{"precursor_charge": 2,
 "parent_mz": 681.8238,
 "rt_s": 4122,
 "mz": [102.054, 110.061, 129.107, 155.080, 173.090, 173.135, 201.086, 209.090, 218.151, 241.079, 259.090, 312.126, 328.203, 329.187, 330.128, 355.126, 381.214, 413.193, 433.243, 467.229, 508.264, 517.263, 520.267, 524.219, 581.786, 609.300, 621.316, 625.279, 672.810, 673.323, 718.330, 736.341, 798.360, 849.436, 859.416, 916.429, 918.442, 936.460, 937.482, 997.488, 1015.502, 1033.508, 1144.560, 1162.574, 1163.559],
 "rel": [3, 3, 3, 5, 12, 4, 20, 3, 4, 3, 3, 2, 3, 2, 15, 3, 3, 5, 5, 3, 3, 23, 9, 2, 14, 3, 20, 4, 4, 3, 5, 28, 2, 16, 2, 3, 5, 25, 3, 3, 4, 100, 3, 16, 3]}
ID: AEEPSLDTSSQAK, confident
PTMs: none | Formula: C55H91N15O25 | Monoisotopic mass: 1361.6311 Da | Mass error: +1.5 ppm | Share of listed intensity explained: 86% | Backbone bonds with an ion: 9 of 12 | Observed mass: 1361.633 Da | Residues whose order the peaks leave open: A1-E2, S10-Q11, A12-K13
Explained peaks: y(2) (218.151) | y(4) (433.243) | y(5) (520.267) | y(6) (621.316) | y(7) (736.341) | y(8) (849.436) | y(9) (936.460) | y(10) (1033.508) | y(10)++ (517.263) | y(11) (1162.574) | y(11)++ (581.786) | b(2) (201.086) | b(3) (330.128) | y(3)-NH3 (329.187) | y(7)-H2O (718.330) | y(9)-H2O (918.442) | y(10)-H2O (1015.502) | y(10)-H2O++ (508.264) | y(11)-H2O (1144.560) | a(2) (173.090) | precursor-H2O++ (672.810) | precursor-NH3++ (673.323) | int(EE-H2O) (241.079) | int(EE) (259.090) | immonium E (102.054)

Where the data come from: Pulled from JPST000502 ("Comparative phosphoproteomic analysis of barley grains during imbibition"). Conditions of this sample: organism: Hordeum vulgare; strain: Golden Promise; material: embryo; extract: phosphopeptide enrichment (HAMMOC, titania). Proteins were cut into peptides with trypsin. Spectra were acquired on TripleTOF 5600.